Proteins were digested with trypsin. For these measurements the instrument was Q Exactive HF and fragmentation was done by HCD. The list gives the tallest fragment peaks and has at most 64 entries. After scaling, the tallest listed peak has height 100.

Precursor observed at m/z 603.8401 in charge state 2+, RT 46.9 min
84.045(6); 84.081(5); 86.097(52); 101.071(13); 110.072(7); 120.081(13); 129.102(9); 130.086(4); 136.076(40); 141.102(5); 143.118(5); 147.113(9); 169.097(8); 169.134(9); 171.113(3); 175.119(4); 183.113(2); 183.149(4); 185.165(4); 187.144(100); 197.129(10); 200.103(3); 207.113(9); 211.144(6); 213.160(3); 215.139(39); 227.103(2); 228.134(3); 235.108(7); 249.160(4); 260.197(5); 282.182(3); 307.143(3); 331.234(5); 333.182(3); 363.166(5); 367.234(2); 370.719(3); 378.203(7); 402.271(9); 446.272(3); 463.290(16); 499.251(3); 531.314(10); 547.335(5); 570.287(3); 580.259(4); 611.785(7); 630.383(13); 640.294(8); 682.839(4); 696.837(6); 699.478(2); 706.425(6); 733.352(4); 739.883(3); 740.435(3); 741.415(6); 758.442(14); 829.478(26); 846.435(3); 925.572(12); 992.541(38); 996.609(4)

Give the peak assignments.
y1 +K (147.113), y2 +L (260.197), y3 +A (331.234), y4 +A (402.271), y5 +E (531.314), y6 +V (630.383), y7 +Q (758.442), y8 +A (829.478), y9 +Y (992.541), b2 +TL (215.139), b3 +Y (378.203), y1-H2O (129.102), y1-NH3 (130.086), y7-H2O (740.435), y7-NH3 (741.415), y7-H2O^2 (370.719), b2-H2O (197.129), a2 (187.144), int(AQ) (200.103), int(YA-CO) (207.113), int(QV) (228.134), int(YA) (235.108), int(YAQ) (363.166), imm E-H2O (84.045), imm K-NH3 (84.081), imm L/I (86.097), imm Q (101.071), imm Y (136.076)

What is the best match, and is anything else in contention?
TLYAQVEAALK
Chance of being right: 0.99
Alternatives: -
Apparently also in the isolation window: IPAPELGAVVIK, 2+, precursor 603.88. Ions: b2 (211.144), b3 (282.182), y7 (699.478), y9 (925.572), y10 (996.609)